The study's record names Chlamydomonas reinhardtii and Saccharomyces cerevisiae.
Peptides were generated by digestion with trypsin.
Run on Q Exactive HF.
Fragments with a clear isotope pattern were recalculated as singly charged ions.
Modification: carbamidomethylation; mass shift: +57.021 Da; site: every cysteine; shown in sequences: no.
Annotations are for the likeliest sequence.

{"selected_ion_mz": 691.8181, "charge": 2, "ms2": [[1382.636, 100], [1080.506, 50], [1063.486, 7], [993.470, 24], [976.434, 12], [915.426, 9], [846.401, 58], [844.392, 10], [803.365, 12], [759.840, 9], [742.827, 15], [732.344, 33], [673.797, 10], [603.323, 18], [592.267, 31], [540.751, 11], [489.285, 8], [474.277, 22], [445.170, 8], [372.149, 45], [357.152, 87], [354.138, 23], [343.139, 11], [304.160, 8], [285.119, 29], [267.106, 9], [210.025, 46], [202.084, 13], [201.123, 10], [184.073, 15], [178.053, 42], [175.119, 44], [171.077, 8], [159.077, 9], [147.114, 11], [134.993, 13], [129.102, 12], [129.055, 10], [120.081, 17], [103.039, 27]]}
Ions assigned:
120.081	immonium F
129.102	y1-H2O
147.114	y1
184.073	b2-H2O
202.084	b2
285.119	b3-H2O
372.149	b4-H2O
474.277	y4
540.751	y9²⁺
603.323	y5
846.401	y7
976.434	y8-NH3
993.470	y8
1063.486	y9-NH3
1080.506	y9
1382.636	precursor
Hits:
#1 [+43.0058]-GTTSFNEEGNRK, 0.85
Modified residues: carbamylation on the N-terminus | Formula: C55H87N19O23 | Theoretical neutral mass: 1381.6222 Da | Precursor mass error: -0.4 ppm | Intensity explained: 47% | Bonds covered: 7 of 11 | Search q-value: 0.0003 | Protein: Nucleolar protein NET1 (NET1, P47035) | Protein positions: 837-848 | Organism: Saccharomyces cerevisiae